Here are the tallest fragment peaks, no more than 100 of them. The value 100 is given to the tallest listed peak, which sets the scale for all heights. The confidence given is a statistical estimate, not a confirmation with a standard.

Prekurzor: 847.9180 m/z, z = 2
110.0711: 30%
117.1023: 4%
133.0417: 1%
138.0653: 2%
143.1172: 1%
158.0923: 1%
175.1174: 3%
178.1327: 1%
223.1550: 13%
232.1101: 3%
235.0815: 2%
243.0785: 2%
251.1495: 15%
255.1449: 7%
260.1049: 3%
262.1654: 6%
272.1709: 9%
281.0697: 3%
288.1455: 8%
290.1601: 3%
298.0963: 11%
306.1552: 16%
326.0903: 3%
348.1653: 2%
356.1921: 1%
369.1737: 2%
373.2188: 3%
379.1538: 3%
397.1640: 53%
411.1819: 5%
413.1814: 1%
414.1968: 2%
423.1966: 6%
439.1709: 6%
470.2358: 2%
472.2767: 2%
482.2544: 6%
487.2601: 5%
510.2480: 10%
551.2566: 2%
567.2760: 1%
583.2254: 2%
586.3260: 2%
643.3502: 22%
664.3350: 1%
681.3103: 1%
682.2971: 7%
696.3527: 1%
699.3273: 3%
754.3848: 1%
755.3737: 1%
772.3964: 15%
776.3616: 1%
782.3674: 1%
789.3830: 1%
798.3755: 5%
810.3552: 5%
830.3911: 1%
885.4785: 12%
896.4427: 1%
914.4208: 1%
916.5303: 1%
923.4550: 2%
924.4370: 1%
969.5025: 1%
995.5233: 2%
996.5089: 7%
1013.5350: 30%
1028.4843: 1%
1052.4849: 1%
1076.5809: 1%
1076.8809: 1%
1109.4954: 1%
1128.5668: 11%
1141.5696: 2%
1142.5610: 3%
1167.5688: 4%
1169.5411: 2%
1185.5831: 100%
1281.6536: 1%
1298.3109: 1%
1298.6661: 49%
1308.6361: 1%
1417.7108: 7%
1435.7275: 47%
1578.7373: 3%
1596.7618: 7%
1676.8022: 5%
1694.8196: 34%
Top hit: VC[Carbamidomethyl]HLGDQLEGVNTPR
Estimated probability: 99%
Mods: carbamidomethylation on C2
Calculated monoisotopic mass: 1693.8206 Da
Bond coverage: 14 of 14
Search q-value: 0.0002
Neutral mass: 1693.821 Da
Order not shown by the fragments: none
Peaks accounted for:
175.1174 y1
272.1709 y2
373.2188 y3
487.2601 y4
586.3260 y5
643.3502 y6
772.3964 y7
885.4785 y8
1013.5350 y9
1128.5668 y10
1185.5831 y11
1298.6661 y12
1435.7275 y13
798.3755 y14(2+)
260.1049 b2
397.1640 b3
510.2480 b4
567.2760 b5
682.2971 b6
810.3552 b7
1052.4849 b9
1109.4954 b10
158.0923 y1-17
255.1449 y2-17
356.1921 y3-17
470.2358 y4-17
754.3848 y7-18
755.3737 y7-17
995.5233 y9-18
996.5089 y9-17
1167.5688 y11-18
1281.6536 y12-17
1417.7108 y13-18
1578.7373 y14-17
789.3830 y14-18(2+)
379.1538 b3-18
232.1101 a2
369.1737 a3
482.2544 a4
1694.8196 parent
223.1550 int. HL-28
251.1495 int. HL
298.0963 int. C[Carbamidomethyl]H
411.1819 int. C[Carbamidomethyl]HL
414.1968 int. LGDQ
423.1966 int. HLGD
110.0711 imm. H
133.0417 imm. C(cam)

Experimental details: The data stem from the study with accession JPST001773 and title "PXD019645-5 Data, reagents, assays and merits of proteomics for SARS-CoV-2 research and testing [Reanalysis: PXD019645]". The digestion used trypsin. Source instrument: Orbitrap Fusion Lumos.